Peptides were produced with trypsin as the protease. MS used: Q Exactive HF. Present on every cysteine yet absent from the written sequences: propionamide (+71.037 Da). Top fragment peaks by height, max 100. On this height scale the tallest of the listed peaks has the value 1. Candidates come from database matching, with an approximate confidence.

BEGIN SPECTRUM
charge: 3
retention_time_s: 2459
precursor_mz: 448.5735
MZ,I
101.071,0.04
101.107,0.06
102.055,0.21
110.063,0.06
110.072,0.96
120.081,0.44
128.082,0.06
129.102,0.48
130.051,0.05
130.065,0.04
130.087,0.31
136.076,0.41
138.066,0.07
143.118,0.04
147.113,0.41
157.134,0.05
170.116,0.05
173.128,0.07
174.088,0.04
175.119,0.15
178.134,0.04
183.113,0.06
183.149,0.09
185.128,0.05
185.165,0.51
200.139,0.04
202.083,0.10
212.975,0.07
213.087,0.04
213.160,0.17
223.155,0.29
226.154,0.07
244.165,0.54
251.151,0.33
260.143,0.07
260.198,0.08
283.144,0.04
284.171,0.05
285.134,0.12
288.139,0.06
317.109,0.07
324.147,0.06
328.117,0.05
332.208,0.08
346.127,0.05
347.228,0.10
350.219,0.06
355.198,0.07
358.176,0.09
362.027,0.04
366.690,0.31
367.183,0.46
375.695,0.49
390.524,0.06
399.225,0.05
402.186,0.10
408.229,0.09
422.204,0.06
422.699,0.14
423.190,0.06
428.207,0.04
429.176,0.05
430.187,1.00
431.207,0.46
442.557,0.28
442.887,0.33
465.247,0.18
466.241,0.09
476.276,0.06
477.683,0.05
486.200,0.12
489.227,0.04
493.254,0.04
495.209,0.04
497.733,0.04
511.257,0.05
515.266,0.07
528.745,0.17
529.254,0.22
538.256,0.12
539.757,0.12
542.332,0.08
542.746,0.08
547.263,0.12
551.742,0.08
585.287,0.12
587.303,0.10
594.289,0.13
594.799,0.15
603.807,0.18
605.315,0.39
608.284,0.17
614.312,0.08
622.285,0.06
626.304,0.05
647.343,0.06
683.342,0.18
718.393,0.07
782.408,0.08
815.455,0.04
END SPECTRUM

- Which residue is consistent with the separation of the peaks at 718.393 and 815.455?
  The spacing comes out at 97.062. That corresponds to proline (P), residue mass 97.053.

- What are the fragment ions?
  147.113 [y1 +K] | 260.198 [y2 +I] | 347.228 [y3 +S] | 476.276 [y4 +E] | 605.315 [y5 +E] | 718.393 [y6 +I] | 815.455 [y7 +P] | 408.229 [y7 2+] | 213.160 [b2 +IV] | 529.254 [b5 +NSD] | 626.304 [b6 +P] | 129.102 [y1-H2O] | 130.087 [y1-NH3] | 587.303 [y5-H2O] | 399.225 [y7-H2O 2+] | 511.257 [b5-H2O] | 185.165 [a2] | 101.107 [K immonium] | 102.055 [E immonium]

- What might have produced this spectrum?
  IVNSDPIEESIK, 0.99

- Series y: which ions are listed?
  y1, y2, y3, y4, y5, y6 and y7.

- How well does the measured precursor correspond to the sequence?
  The calculated value is m/z 448.5733, and the resulting error is +0.5 ppm.

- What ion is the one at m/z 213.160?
  m/z 213.160: b2, the first 2 residues (IV), charge 1+.

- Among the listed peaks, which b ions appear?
  b2, b5 and b6.